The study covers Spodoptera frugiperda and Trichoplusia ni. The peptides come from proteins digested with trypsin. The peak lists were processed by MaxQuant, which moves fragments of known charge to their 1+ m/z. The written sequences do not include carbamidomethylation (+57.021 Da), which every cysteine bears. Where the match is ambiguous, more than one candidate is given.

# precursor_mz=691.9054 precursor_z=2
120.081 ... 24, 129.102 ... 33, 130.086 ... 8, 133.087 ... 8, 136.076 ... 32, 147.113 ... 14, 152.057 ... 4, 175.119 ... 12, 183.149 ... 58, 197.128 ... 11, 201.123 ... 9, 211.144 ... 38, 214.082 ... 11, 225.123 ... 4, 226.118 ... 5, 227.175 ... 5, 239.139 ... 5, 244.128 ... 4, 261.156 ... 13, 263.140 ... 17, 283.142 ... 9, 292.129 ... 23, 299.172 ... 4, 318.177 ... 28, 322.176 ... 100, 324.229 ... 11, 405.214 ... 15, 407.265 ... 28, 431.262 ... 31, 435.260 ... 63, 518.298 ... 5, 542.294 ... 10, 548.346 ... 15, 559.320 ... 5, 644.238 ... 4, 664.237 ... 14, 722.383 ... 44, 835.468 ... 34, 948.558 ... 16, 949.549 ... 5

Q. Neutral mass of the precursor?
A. Take the m/z, subtract 1.00728, multiply what remains by 2, and you get 1381.796 Da.

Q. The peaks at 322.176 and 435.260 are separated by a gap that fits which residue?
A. The residue matching the gap of 113.084 is leucine or isoleucine (L/I), residue mass 113.084.

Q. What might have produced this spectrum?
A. [Gln->pyro-Glu]-QLPLLLYQIGNK
Conf.: 99%

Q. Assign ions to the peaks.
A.
129.10 → y1-H2O
130.09 → y1-NH3
136.08 → imm(Y)
147.11 → y1
183.15 → LP-CO internal
197.13 → a2
211.14 → LP internal
225.12 → b2
227.18 → LL internal
244.13 → y2-NH3
261.16 → y2
292.13 → YQ internal
299.17 → QIG internal
318.18 → y3
322.18 → b3
324.23 → LPL internal
405.21 → LYQ internal
407.27 → a4
431.26 → y4
435.26 → b4
518.30 → LLYQ internal
542.29 → y5-NH3
548.35 → b5
559.32 → y5
722.38 → y6
835.47 → y7
948.56 → y8

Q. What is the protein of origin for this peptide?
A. proline--tRNA ligase (LOC118278845, A0A9R0E6F5, Spodoptera frugiperda), residues 135 to 146; the same sequence is also encoded elsewhere (other genes: 2).